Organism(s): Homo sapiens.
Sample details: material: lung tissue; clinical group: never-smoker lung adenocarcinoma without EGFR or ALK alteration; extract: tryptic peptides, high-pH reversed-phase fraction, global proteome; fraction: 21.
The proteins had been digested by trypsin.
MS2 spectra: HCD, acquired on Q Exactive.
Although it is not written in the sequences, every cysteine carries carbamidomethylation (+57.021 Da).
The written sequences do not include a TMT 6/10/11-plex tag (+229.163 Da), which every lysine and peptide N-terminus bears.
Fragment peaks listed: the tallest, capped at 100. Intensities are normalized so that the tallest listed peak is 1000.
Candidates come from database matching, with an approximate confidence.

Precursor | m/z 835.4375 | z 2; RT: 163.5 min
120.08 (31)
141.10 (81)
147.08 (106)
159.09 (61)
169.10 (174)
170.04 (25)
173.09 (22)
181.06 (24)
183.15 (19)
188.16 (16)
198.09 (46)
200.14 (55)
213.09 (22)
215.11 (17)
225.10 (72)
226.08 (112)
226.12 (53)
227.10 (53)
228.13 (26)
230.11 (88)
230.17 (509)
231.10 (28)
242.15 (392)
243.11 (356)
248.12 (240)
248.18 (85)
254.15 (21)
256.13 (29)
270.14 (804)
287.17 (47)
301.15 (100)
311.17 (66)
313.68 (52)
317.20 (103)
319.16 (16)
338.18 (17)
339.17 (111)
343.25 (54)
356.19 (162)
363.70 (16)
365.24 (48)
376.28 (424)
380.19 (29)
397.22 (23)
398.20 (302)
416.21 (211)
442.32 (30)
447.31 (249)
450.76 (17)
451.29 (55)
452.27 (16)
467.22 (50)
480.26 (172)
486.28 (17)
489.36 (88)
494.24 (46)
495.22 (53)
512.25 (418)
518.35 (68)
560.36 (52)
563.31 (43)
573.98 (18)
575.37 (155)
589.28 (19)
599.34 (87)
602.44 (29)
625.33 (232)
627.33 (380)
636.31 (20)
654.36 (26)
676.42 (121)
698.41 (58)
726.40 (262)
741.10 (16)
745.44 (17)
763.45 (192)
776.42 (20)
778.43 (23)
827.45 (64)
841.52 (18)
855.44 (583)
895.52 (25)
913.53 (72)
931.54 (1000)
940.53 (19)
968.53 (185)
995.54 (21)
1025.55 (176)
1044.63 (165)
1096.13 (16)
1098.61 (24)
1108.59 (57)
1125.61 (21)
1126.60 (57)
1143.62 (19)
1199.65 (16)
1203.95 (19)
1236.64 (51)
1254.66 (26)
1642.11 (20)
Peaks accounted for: {"147.08": "y1", "248.12": "y2", "319.16": "y3", "416.21": "y4", "317.20": "b1", "480.26": "b2", "627.33": "b3", "726.40": "b4", "855.44": "b5", "968.53": "b6", "1025.55": "b7", "1126.60": "b8", "1254.66": "b9", "230.11": "y2-H2O", "231.10": "y2-NH3", "301.15": "y3-H2O", "398.20": "y4-H2O", "1108.59": "b8-H2O", "1236.64": "b9-H2O", "452.27": "a2", "599.34": "a3", "698.41": "a4", "827.45": "a5", "940.53": "a6", "1098.61": "a8", "270.14": "internal PAT", "120.08": "immonium F", "230.17": "intact tag"}
Candidate: SYFVELGTQPATQ
How sure: 99%
Molecular formula: C73[13C]4H117N16[15N]O24
Precursor mass error: +2.5 ppm
Matched intensity: 43%
Bonds covered: 12 of 12
Order taken from the database: none